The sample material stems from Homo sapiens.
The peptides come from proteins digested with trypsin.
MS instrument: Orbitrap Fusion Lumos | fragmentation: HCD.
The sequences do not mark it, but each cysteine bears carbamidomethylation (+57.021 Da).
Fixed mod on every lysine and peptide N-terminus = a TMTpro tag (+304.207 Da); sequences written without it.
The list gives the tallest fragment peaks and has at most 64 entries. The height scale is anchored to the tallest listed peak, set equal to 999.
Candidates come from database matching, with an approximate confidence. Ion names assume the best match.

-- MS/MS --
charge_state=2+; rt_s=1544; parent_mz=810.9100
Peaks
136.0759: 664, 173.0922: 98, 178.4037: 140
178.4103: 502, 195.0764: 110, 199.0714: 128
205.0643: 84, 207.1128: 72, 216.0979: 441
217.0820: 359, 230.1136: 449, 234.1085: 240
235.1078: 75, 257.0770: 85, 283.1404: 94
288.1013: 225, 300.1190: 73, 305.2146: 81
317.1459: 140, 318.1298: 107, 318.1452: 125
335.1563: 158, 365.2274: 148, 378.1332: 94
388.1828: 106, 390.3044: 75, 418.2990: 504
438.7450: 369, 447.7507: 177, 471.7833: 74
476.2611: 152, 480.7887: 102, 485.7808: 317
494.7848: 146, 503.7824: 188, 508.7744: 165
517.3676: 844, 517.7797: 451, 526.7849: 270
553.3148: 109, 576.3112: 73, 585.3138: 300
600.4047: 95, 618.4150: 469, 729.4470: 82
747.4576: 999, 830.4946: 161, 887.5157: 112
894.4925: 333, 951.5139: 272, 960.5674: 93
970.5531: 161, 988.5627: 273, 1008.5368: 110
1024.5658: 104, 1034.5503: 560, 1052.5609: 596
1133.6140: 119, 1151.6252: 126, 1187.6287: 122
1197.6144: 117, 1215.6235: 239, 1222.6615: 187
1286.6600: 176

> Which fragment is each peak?
234.1085 → y2
335.1563 → y3
418.2990 → b1
517.3676 → b2
618.4150 → b3
747.4576 → b4
894.4925 → b5
951.5139 → b6
1052.5609 → b7
1215.6235 → b8
1286.6600 → b9
216.0979 → y2-H2O
217.0820 → y2-NH3
317.1459 → y3-H2O
318.1298 → y3-NH3
388.1828 → y4-H2O
600.4047 → b3-H2O
729.4470 → b4-H2O
830.4946 → b5-CH4SO
887.5157 → b6-CH4SO
988.5627 → b7-CH4SO
1034.5503 → b7-H2O
1151.6252 → b8-CH4SO
1197.6144 → b8-H2O
1222.6615 → b9-CH4SO
390.3044 → a1
1024.5658 → a7
1187.6287 → a8
173.0922 → AT internal
205.0643 → M[Oxidation]G internal
207.1128 → YA-CO internal
230.1136 → TQ internal
235.1078 → YA internal
378.1332 → TEM[Oxidation] internal
136.0759 → Y immonium
305.2146 → intact tag

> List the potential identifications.
LVTEM[Oxidation]GTYATQS
Estimated probability: 99%

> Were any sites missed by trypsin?
Missed sites: 0.

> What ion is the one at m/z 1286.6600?
m/z: 1286.6600 | Ion: b9 | Description: the first 9 residues (LVTEMGTYA), charge 1+